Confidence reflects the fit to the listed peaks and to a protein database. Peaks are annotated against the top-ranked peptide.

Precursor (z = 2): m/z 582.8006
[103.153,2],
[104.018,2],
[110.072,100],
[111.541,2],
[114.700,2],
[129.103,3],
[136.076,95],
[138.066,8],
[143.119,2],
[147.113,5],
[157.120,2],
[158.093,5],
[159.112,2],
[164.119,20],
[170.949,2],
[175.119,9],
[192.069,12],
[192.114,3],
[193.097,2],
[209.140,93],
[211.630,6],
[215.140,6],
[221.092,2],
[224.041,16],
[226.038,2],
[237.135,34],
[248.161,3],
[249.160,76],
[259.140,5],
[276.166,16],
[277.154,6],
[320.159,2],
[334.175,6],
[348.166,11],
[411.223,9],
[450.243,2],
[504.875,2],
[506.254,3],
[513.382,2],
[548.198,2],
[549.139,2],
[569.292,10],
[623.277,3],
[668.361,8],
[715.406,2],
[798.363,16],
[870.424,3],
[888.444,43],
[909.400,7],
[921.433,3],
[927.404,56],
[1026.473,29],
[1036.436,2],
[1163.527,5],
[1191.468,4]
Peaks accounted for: 147.113 -> y1, 248.161 -> y2, 411.223 -> y3, 569.292 -> y5, 668.361 -> y6, 888.444 -> y8, 277.154 -> b2, 334.175 -> b3, 129.103 -> y1-H2O, 259.140 -> b2-H2O, 249.160 -> a2, 320.159 -> internal GYV, 136.076 -> imm(Y)
What it could be:
1. YIGYVGTYTK [very strong]
Mods: none | Chemical formula: C56H81N11O16 | Theoretical neutral mass: 1163.5863 Da | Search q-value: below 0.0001 | Protein: 6-phosphogluconolactonase (pgl, O34499) | Taxon: Bacillus subtilis | Neutral mass: 1163.587 Da | Residues whose order the peaks leave open: Y1-I2, G6-T7

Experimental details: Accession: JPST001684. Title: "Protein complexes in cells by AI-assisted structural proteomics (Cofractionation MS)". The sample is from Bacillus subtilis subsp. subtilis str. 168. Sample details: strain: 168. Digest: trypsin. Instrument of acquisition: Q Exactive.